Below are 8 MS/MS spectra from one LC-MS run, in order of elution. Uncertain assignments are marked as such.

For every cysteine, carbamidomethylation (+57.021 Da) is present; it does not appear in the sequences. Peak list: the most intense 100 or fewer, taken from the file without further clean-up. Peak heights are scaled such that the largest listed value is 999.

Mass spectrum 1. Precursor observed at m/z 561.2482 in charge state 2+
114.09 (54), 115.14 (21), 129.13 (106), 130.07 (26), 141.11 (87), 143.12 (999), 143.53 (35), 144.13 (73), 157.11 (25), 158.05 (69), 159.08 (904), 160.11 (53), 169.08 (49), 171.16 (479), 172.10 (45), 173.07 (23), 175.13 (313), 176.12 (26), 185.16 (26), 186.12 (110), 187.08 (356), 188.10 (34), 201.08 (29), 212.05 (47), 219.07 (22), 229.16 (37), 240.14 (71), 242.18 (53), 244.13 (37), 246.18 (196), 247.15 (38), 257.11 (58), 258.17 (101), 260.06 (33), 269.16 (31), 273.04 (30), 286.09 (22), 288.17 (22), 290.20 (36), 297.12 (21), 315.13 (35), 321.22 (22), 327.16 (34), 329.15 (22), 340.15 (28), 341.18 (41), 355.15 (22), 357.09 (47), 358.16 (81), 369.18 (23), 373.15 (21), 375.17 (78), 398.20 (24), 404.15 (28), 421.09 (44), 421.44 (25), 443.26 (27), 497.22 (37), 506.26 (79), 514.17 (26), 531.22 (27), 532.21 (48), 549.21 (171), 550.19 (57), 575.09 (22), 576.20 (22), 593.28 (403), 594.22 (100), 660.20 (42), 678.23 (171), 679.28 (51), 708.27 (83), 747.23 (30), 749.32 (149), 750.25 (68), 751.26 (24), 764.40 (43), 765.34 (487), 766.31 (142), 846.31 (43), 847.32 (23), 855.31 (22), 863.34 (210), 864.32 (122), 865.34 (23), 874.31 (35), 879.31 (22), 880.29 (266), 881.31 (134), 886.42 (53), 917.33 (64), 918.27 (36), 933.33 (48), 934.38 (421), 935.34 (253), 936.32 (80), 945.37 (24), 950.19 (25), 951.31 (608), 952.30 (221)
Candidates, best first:
1) SVAN(deam)AEQMDR: 0.99
Bond coverage: 8 of 9
From protein: DNA-binding dual transcriptional regulator OmpR (ompR, P0AA18)
Peak labels: 175.13: y1, 290.20: y2, 421.09: y3, 549.21: y4, 678.23: y5, 749.32: y6, 864.32: y7, 935.34: y8, 187.08: b2, 258.17: b3, 373.15: b4, 157.11: y1-H2O, 158.05: y1-NH3, 404.15: y3-NH3, 531.22: y4-H2O, 532.21: y4-NH3, 846.31: y7-H2O, 917.33: y8-H2O, 169.08: b2-H2O, 240.14: b3-H2O, 355.15: b4-H2O, 159.08: a2, 550.19: y4 isotope, 679.28: y5 isotope, 750.25: y6 isotope, 865.34: y7 isotope, 936.32: y8 isotope

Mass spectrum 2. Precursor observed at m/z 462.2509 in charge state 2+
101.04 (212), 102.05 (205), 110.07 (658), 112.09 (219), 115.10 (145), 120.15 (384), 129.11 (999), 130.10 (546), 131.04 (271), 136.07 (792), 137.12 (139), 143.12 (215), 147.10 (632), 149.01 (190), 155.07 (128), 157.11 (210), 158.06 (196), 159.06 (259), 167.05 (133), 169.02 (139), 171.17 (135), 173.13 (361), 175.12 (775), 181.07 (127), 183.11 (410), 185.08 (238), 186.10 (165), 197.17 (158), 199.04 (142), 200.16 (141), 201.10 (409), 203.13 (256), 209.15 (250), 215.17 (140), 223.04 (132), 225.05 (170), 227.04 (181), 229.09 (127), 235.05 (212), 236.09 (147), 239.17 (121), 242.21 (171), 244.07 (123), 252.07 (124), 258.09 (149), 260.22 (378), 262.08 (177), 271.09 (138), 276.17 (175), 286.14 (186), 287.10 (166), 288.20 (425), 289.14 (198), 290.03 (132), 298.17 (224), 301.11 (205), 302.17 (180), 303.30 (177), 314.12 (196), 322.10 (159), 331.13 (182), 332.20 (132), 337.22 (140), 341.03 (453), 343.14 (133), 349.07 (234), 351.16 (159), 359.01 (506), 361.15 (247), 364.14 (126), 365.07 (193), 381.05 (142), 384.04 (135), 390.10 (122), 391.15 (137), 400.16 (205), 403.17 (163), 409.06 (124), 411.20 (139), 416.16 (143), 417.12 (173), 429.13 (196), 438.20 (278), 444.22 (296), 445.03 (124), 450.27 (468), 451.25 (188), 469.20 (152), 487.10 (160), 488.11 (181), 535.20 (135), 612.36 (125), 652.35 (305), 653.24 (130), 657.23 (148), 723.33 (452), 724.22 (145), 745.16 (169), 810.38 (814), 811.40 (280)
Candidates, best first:
1) ISASDFKR: 0.99
Bond coverage: 5 of 7
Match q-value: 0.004
From protein: Phosphonates-binding periplasmic protein (phnD, P16682)
Peak labels: 175.12: y1, 450.27: y3, 652.35: y5, 723.33: y6, 810.38: y7, 201.10: b2, 157.11: y1-H2O, 286.14: y2-NH3, 183.11: b2-H2O, 173.13: a2, 244.07: a3, 120.15: imm. F, 451.25: y3 isotope, 653.24: y5 isotope, 724.22: y6 isotope, 811.40: y7 isotope

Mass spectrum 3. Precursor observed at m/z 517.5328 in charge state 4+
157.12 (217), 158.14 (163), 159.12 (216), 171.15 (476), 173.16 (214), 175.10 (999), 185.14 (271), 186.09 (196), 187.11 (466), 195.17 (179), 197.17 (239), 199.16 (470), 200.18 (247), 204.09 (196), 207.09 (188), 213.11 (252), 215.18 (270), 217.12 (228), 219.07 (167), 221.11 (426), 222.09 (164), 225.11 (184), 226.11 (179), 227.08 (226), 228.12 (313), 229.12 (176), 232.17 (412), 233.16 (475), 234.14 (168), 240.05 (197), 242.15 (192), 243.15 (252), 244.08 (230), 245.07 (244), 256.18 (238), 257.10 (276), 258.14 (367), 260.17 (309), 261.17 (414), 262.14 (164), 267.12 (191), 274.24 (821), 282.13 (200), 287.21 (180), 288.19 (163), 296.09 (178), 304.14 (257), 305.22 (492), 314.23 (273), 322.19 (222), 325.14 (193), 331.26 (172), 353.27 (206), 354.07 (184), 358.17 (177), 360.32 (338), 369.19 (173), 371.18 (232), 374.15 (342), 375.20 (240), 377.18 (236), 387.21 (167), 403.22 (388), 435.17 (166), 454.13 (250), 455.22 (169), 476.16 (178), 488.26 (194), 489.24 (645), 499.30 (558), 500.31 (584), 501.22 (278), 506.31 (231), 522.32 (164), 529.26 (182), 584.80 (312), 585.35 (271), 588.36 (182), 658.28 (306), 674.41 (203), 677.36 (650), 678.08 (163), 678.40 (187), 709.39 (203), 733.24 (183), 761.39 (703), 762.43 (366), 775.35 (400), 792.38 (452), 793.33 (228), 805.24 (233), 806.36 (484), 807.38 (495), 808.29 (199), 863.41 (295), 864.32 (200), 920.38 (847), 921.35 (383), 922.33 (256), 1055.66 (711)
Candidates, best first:
1) (carb)-DGHTGKLFIVQARPETVR: 0.80
2) anything else: 0.20
Peak labels: 175.10: y1, 274.24: y2, 1055.66: y9, 584.80: y10^2, 658.28: y11^2, 807.38: y14^2, 159.12: b1, 353.27: b3, 454.13: b4, 157.12: y1-H2O, 325.14: a3, 256.18: b5^2 or y2-H2O

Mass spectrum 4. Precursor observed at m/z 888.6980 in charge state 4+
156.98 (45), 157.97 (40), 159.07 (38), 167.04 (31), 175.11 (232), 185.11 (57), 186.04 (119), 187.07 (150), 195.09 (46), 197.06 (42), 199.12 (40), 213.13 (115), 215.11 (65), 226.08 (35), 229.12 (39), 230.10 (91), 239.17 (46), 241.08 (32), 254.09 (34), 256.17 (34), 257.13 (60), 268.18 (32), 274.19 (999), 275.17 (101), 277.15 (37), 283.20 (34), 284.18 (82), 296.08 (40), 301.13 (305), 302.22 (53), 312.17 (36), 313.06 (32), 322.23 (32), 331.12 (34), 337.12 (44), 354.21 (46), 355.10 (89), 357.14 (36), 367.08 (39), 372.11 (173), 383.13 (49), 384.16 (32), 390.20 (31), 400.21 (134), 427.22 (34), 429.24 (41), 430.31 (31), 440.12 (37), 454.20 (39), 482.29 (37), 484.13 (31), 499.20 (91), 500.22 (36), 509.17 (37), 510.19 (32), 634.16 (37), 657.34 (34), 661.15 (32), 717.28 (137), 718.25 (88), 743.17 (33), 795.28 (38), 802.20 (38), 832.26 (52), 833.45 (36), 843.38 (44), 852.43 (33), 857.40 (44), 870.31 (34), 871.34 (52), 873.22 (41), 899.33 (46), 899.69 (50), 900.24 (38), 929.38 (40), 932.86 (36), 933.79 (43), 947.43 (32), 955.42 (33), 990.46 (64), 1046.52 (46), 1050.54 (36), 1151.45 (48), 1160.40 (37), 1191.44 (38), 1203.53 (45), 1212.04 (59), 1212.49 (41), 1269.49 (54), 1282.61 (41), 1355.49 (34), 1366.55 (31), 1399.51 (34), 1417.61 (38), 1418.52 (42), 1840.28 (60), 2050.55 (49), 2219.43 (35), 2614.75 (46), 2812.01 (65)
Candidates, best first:
1) ADNVVLEN(deam)GGRLDVLTGHTATNTRVDDGGTLDVR: 0.65
2) ADNVVLENGGRLDVLTGHTATNTR(cit)VDDGGTLDVR: 0.10
3) anything else: 0.25
Too few site-determining ions to place the modification firmly.
Peak labels (best match): 175.11: y1, 274.19: y2, 195.09: y3^2, 717.28: y7, 947.43: y9, 1046.52: y10, 1417.61: y13, 187.07: b2, 301.13: b3, 400.21: b4, 499.20: b5, 256.17: y2-H2O, 257.13: y2-NH3, 186.04: y3-H2O^2, 929.38: y9-H2O, 1282.61: y24-H2O^2, 283.20: b3-H2O, 284.18: b3-NH3, 383.13: b4-NH3, 482.29: b5-NH3, 372.11: y3-NH3 or a4, 500.22: b5 isotope

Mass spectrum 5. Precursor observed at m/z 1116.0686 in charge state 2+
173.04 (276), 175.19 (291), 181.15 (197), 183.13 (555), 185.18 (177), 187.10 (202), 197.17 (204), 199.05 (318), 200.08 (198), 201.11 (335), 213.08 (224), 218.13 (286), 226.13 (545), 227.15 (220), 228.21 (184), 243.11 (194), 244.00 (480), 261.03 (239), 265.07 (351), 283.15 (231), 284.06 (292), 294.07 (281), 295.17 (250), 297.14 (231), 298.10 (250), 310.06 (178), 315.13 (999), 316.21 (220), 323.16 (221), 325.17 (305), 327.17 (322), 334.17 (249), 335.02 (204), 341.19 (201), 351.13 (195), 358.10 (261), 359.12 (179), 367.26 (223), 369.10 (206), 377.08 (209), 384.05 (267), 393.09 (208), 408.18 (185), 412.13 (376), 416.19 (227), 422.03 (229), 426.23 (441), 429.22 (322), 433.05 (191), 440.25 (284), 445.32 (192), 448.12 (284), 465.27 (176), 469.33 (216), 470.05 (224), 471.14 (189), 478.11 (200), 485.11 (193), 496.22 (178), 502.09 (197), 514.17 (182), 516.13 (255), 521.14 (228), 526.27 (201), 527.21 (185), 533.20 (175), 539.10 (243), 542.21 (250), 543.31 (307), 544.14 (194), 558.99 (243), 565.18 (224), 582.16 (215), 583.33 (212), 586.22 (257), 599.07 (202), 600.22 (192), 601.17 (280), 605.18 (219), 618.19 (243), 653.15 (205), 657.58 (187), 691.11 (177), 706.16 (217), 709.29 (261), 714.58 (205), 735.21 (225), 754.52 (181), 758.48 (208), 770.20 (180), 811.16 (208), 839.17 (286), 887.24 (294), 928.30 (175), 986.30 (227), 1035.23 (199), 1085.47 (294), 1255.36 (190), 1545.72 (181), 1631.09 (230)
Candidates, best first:
1) (carb)-EADKLGYNLVVLDSQNNPAK: 0.90
Bond coverage: 9 of 19
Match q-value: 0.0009
From protein: Ribose import binding protein RbsB (rbsB, P02925)
Peak labels: 218.13: y2, 315.13: y3, 429.22: y4, 543.31: y5, 758.48: y7, 1085.47: y10, 173.04: b1, 244.00: b2, 359.12: b3, 201.11: y2-NH3, 297.14: y3-H2O, 526.27: y5-NH3, 226.13: b2-H2O

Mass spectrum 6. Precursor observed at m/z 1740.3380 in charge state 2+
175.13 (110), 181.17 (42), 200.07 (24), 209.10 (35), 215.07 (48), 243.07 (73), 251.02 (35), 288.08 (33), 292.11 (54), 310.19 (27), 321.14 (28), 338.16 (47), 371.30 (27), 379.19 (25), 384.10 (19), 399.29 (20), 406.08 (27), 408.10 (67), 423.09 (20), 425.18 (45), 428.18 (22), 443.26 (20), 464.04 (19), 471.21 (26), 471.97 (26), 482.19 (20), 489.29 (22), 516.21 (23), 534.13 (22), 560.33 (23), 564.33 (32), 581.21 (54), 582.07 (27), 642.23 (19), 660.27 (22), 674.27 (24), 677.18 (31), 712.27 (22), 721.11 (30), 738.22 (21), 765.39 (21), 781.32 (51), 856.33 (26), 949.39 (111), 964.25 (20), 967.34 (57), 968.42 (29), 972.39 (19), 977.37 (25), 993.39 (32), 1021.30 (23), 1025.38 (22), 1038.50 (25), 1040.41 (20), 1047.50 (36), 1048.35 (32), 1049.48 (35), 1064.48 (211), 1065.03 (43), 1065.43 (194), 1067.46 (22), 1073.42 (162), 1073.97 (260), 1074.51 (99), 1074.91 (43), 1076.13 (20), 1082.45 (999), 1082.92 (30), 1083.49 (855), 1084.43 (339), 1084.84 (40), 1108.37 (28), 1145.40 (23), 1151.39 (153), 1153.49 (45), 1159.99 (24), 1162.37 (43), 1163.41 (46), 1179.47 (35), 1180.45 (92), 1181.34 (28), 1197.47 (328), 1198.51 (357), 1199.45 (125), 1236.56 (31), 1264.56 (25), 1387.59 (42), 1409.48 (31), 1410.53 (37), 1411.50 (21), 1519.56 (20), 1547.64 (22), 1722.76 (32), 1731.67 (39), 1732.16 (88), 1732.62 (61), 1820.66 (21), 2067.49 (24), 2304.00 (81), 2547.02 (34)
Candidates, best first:
1) LEYQWTNNIGDAHTIGTRPDN(deam)GMLSLGVSYR: 0.99
Bond coverage: 15 of 30
From protein: Outer membrane protein A (ompA, P0A911)
Peak labels: 175.13: y1, 338.16: y2, 425.18: y3, 581.21: y5, 781.32: y7, 1025.38: y9, 1082.45: y10, 1197.47: y11, 1409.48: y13, 1073.97: y20^2, 243.07: b2, 406.08: b3, 534.13: b4, 1049.48: b8, 1162.37: b9, 321.14: y2-NH3, 408.10: y3-NH3, 1179.47: y11-H2O, 1180.45: y11-NH3, 1547.64: y14-H2O, 516.21: b4-H2O, 1145.40: b9-NH3, 1387.59: b12-H2O, 215.07: a2, 1021.30: a8, 949.39: b17-NH3^2 or b17-H2O^2, 1064.48: y10-H2O or y20-H2O^2, 1732.16: precursor-NH3^2, 582.07: y5 isotope, 1181.34: y11-NH3 isotope

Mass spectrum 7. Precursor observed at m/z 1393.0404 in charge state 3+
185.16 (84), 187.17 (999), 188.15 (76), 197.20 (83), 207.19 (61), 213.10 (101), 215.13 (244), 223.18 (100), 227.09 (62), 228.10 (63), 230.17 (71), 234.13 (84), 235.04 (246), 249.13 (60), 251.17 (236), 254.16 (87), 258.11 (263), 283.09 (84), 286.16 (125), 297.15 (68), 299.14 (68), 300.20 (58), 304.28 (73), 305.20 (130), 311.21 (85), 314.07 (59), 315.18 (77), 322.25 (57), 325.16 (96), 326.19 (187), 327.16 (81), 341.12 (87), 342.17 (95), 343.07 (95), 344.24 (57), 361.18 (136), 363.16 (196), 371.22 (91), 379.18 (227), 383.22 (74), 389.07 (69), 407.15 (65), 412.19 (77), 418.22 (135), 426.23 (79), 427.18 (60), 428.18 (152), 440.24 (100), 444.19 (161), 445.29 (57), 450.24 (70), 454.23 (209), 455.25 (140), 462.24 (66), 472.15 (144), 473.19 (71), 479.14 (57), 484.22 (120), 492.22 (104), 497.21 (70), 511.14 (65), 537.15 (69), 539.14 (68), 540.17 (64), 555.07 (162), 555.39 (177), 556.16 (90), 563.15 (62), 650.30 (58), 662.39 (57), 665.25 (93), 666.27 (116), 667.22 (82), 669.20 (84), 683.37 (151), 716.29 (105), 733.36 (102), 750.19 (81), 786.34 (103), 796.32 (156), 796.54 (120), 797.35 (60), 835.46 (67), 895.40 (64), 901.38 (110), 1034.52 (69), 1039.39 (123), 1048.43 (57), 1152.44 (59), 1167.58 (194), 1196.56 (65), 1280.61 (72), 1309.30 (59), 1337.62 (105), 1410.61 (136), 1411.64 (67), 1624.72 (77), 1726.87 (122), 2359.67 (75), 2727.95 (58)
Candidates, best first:
1) TIAGEIGSSTMPHKVNPIDFENSEGNLGLSNAVLQHLASK via the M+1 peak: 0.85
2) anything else: 0.15
Bond coverage: 16 of 39
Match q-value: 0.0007
From protein: Adenylosuccinate lyase (purB, P0AB89)
Peak labels: 234.13: y2, 305.20: y3, 418.22: y4, 555.39: y5, 683.37: y6, 342.17: y6^2, 796.32: y7, 895.40: y8, 484.22: y9^2, 1167.58: y11, 1280.61: y12, 1337.62: y13, 215.13: b2, 286.16: b3, 472.15: b5, 1048.43: b11, 1410.61: b14, 665.25: y6-H2O, 666.27: y6-NH3, 325.16: b4-H2O, 454.23: b5-H2O, 1039.39: b20-H2O^2, 187.17: a2, 258.11: a3, 315.18: a4, 444.19: a5, 1411.64: b14 isotope

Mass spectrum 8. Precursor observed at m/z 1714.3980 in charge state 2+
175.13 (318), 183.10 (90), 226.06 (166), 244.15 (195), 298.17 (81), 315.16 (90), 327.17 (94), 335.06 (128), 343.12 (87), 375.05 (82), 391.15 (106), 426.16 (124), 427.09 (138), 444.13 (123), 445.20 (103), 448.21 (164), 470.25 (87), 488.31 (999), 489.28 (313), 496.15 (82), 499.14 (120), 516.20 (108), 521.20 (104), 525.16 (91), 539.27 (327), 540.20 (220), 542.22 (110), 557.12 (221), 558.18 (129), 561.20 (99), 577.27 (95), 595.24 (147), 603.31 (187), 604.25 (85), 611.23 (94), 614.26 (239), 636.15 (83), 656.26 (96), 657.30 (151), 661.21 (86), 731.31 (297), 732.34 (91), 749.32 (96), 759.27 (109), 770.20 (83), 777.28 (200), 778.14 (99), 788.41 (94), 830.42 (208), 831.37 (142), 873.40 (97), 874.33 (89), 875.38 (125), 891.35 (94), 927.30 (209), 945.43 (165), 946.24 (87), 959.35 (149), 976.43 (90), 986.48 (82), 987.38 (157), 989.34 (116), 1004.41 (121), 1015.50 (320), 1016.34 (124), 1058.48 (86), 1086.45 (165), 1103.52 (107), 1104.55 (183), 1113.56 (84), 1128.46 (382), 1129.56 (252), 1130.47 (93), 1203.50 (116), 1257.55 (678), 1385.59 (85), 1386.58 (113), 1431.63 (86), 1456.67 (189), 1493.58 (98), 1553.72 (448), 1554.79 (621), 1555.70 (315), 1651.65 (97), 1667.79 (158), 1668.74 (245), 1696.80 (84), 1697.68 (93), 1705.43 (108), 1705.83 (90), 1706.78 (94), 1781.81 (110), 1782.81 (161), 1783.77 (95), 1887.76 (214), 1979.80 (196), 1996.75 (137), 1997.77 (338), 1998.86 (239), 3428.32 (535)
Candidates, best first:
1) EADKLGYNLVVLDSQNNPAKELANVQDLTVR via the M+1 peak: 0.90
Bond coverage: 21 of 30
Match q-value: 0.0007
From protein: Ribose import binding protein RbsB (rbsB, P02925)
Peak labels: 175.13: y1, 375.05: y3, 488.31: y4, 603.31: y5, 731.31: y6, 830.42: y7, 1015.50: y9, 1128.46: y10, 1257.55: y11, 1385.59: y12, 1456.67: y13, 1553.72: y14, 1667.79: y15, 1781.81: y16, 444.13: b4, 557.12: b5, 614.26: b6, 777.28: b7, 891.35: b8, 1004.41: b9, 1103.52: b10, 470.25: y4-H2O, 183.10: b2-H2O, 298.17: b3-H2O, 426.16: b4-H2O, 427.09: b4-NH3, 539.27: b5-H2O, 759.27: b7-H2O, 873.40: b8-H2O, 986.48: b9-H2O, 987.38: b9-NH3, 1086.45: b10-NH3, 749.32: a7, 976.43: a9, 1705.83: precursor-NH3^2, 489.28: y4 isotope, 604.25: y5 isotope, 732.34: y6 isotope, 778.14: b7 isotope, 831.37: y7 isotope, 1016.34: y9 isotope, 1129.56: y10 isotope

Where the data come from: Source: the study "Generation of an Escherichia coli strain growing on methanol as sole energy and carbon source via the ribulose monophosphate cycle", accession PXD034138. The sample is from Escherichia coli. Sample details: material: cells. The peptides result from digestion with trypsin. The mass spectrometer was Orbitrap Fusion Lumos. Fragments were measured at unit resolution, so match them within 0.5 m/z.